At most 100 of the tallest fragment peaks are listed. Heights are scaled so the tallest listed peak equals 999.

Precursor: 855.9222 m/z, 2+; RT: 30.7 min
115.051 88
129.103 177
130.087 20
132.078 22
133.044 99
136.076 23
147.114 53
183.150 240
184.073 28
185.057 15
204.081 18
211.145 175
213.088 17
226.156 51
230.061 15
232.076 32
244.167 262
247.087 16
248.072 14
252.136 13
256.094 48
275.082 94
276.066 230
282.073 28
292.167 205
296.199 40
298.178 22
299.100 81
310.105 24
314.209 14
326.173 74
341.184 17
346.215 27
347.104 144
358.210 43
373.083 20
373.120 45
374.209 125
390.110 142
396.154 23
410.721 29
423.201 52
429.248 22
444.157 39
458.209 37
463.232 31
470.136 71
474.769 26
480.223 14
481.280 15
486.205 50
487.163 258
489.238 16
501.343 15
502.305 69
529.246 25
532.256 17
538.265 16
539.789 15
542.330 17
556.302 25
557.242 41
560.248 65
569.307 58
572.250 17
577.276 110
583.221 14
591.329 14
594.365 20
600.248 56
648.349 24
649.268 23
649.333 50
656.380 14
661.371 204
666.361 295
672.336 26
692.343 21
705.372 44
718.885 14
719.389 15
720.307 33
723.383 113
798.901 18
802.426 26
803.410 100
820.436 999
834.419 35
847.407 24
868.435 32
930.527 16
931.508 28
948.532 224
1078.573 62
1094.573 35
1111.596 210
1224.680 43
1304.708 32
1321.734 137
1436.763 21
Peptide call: [Carbamyl]-AC[Carbamidomethyl]DPIYKPGPPNNPK
Certainty: very high, 99%
Explained intensity: 80%
Bonds covered: 13 of 14
Precursor neutral mass: 1709.830 Da
Fragment assignments: [(147.11, "y1"), (244.17, "y2"), (358.21, "y3"), (569.31, "y5"), (666.36, "y6"), (723.38, "y7"), (820.44, "y8"), (410.72, "y8++"), (948.53, "y9"), (474.77, "y9++"), (1111.60, "y10"), (556.30, "y10++"), (1224.68, "y11"), (1321.73, "y12"), (661.37, "y12++"), (1436.76, "y13"), (718.89, "y13++"), (798.90, "y14++"), (115.05, "b1"), (275.08, "b2"), (390.11, "b3"), (487.16, "b4"), (600.25, "b5"), (129.10, "y1-H2O"), (130.09, "y1-NH3"), (226.16, "y2-H2O"), (341.18, "y3-NH3"), (649.33, "y6-NH3"), (803.41, "y8-NH3"), (931.51, "y9-NH3"), (1094.57, "y10-NH3"), (1304.71, "y12-NH3"), (247.09, "a2"), (572.25, "a5"), (847.41, "precursor-NH3++"), (183.15, "int(PI-CO)"), (211.15, "int(PI)"), (213.09, "int(DP)"), (248.07, "int(C[Carbamidomethyl]D-CO)"), (252.14, "int(PGP)"), (276.07, "int(C[Carbamidomethyl]D)"), (292.17, "int(YK)"), (326.17, "int(DPI)"), (373.12, "int(C[Carbamidomethyl]DP)"), (374.21, "int(PIY)"), (423.20, "int(PPNN)"), (463.23, "int(PGPPN)"), (486.21, "int(C[Carbamidomethyl]DPI)"), (489.24, "int(DPIY)"), (502.31, "int(PIYK)"), (577.28, "int(PGPPNN)"), (656.38, "int(PIYKPG)"), (133.04, "C(cam) immonium"), (136.08, "Y immonium"), (719.39, "y13++ 13C")]

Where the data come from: This one is from Homo sapiens. Sample details: clinical group: histologically normal; time: adult; material: heart; extract: basic reversed-phase peptide fractionation; method: basic reversed-phase fractionation, LTQ Orbitrap Velos; fraction: 21. Proteolysis was carried out with trypsin. Fragmentation technique: HCD.